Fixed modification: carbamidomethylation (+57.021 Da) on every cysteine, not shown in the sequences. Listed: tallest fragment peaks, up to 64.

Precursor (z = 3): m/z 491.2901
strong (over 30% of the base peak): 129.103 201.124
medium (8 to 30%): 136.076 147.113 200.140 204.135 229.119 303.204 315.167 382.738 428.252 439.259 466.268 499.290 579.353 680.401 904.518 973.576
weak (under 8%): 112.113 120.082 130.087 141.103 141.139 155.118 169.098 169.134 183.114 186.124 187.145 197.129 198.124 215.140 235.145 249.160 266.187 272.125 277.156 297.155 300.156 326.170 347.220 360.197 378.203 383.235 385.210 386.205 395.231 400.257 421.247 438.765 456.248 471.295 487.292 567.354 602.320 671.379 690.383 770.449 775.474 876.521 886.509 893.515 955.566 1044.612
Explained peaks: y1-H2O at 129.103, y1-NH3 at 130.087, Y immonium at 136.076, y1 at 147.113, b2-NH3 at 183.114, y2-H2O at 186.124, b2 at 200.140, y2 at 204.135, b3-H2O at 297.155, internal DIA at 300.156, y3 at 303.204, b3 at 315.167, internal TLY at 378.203, internal PT[Dehydrated]LT at 395.231, a4 at 400.257, b4 at 428.252, y8++ at 438.765, y4 at 466.268, a5 at 471.295, y9++ at 487.292, b5 at 499.290, y5 at 579.353, internal PT[Dehydrated]LTLY at 671.379, y6 at 680.401, y7-H2O at 775.474, y8 at 876.521, b9 at 893.515, y9-H2O at 955.566, y9 at 973.576, y10 at 1044.612
Peptide candidates: {"AKDIAPT[Dehydrated]LTLYVGK": 0.70, "AKDIAPTLT[Dehydrated]LYVGK": 0.05}
Same sequence; the site is what is uncertain.

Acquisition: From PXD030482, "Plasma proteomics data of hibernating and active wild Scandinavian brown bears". The biological material was derived from Ursus arctos arctos. Sample conditions: material: blood plasma (EDTA); extract: 50K MWCO filter permeate. The peptides result from digestion with trypsin. Acquired on Q Exactive HF with HCD.